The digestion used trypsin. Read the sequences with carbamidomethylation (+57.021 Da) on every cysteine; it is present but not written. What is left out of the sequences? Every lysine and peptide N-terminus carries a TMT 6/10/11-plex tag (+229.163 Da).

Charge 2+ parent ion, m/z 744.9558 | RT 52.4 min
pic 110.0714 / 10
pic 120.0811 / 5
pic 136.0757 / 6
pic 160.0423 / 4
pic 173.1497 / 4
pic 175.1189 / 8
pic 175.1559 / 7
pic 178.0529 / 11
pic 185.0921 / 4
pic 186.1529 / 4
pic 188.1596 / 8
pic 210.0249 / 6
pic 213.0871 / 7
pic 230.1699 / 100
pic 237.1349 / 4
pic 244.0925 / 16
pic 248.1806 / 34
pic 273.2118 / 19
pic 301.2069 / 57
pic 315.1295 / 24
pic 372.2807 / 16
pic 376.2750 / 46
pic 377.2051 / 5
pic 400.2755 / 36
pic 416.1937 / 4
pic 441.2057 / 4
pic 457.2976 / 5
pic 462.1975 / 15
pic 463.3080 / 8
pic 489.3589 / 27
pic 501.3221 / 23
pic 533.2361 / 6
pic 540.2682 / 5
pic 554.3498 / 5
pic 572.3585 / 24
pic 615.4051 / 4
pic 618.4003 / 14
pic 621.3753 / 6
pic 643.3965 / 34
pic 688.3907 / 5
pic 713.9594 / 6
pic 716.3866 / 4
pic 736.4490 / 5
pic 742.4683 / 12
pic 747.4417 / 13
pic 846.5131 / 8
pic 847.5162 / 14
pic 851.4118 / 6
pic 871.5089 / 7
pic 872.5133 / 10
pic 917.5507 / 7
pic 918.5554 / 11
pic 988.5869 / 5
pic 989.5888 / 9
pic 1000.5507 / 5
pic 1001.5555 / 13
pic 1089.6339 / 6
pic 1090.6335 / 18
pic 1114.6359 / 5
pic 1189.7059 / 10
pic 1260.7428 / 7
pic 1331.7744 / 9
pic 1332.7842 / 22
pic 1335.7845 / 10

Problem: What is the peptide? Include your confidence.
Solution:
1. AVTAAVEELK (prob. 0.99)

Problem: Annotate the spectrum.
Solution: 230.1699 tag ion, 301.2069 b1, 376.2750 y1, 400.2755 b2, 643.3965 b5, 489.3589 y2, 572.3585 b4, 501.3221 b3, 273.2118 a1, 372.2807 a2, 618.4003 y3, 747.4417 y4, 742.4683 b6, 846.5131 y5, 917.5507 y6, 871.5089 b7, 1089.6339 y8, 988.5869 y7, 1000.5507 b8, 554.3498 b4-H2O, 615.4051 a5

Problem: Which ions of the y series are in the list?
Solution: y1, y2, y3, y4, y5, y6, y7 and y8.